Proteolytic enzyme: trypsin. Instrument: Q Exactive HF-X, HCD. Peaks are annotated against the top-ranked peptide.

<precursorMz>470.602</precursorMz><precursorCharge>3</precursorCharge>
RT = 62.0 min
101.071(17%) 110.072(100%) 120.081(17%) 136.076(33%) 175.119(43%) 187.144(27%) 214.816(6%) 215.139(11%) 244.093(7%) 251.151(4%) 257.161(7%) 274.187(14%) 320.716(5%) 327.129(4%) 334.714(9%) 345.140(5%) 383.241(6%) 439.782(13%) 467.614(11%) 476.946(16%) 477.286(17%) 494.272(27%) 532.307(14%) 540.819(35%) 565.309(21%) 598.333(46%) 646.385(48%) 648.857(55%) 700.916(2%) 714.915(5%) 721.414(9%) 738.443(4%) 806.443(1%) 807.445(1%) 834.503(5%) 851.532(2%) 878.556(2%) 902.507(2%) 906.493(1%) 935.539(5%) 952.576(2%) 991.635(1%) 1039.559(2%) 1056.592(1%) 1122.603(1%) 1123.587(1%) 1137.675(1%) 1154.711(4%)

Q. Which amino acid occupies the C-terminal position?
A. The residue is arginine (R).

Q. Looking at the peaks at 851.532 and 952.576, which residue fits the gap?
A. Observed difference: 101.044. Matching residue: threonine (T). Residue mass: 101.048.

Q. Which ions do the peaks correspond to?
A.
y1 +R: 175.119
y5: 738.443
y6 +L: 851.532
y7 +T: 952.576
y8^2+ +Q: 540.819
y9^2+ +D: 598.333
y10^2+ +T: 648.857
b2 +LT: 215.139
y5-NH3: 721.414
y6-NH3: 834.503
y7-NH3: 935.539
y8-NH3^2+: 532.307
a2: 187.144
internal DQ: 244.093
internal TDQ-H2O: 327.129
internal TDQ: 345.140
imm Q: 101.071
imm F: 120.081

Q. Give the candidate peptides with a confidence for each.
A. {"LTDQTLFFLRR": "almost certain, 99%"}
Probable co-eluting peptide: RRELLPLIYHHLLQAGYVR, charge 5, m/z 470.28; its peaks: y2 274.187, y4 494.272, y5 565.309, b7 878.556, b8 991.635, y9 1056.592, b9 1154.711